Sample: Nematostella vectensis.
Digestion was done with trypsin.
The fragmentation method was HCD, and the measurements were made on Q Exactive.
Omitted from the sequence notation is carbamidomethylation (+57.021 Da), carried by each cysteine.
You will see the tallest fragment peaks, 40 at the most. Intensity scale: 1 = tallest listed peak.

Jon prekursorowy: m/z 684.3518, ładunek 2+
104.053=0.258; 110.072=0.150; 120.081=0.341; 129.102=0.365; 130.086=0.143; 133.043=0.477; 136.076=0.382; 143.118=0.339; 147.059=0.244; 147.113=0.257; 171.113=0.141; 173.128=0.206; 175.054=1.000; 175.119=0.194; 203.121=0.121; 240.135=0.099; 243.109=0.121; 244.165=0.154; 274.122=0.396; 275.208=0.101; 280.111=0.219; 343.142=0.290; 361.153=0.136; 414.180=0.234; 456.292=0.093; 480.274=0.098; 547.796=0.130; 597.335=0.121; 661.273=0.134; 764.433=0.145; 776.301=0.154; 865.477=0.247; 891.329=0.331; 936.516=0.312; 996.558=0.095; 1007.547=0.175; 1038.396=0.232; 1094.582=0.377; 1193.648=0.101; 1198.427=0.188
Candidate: (carb)-MVSAATFQDVKK (90%)
Matched intensity: 58% | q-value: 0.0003 | Observed mass: 1366.689 Da | Residues whose order the peaks leave open: F7-V10
Marked peaks:
104.053=0.258 Imm-M; 110.072=0.150 unassigned; 120.081=0.341 Imm-F; 129.102=0.365 y1-H2O; 130.086=0.143 y1-NH3; 133.043=0.477 unassigned; 136.076=0.382 unassigned; 143.118=0.339 unassigned; 147.059=0.244 a1; 147.113=0.257 y1; 171.113=0.141 unassigned; 173.128=0.206 unassigned; 175.054=1.000 b1; 175.119=0.194 unassigned; 203.121=0.121 unassigned; 240.135=0.099 unassigned; 243.109=0.121 unassigned; 244.165=0.154 unassigned; 274.122=0.396 b2; 275.208=0.101 y2; 280.111=0.219 unassigned; 343.142=0.290 b3-H2O; 361.153=0.136 b3; 414.180=0.234 b4-H2O; 456.292=0.093 unassigned; 480.274=0.098 unassigned; 547.796=0.130 y10²⁺; 597.335=0.121 y11²⁺; 661.273=0.134 unassigned; 764.433=0.145 y6; 776.301=0.154 unassigned; 865.477=0.247 y7; 891.329=0.331 unassigned; 936.516=0.312 y8; 996.558=0.095 unassigned; 1007.547=0.175 y9; 1038.396=0.232 unassigned; 1094.582=0.377 y10; 1193.648=0.101 y11; 1198.427=0.188 unassigned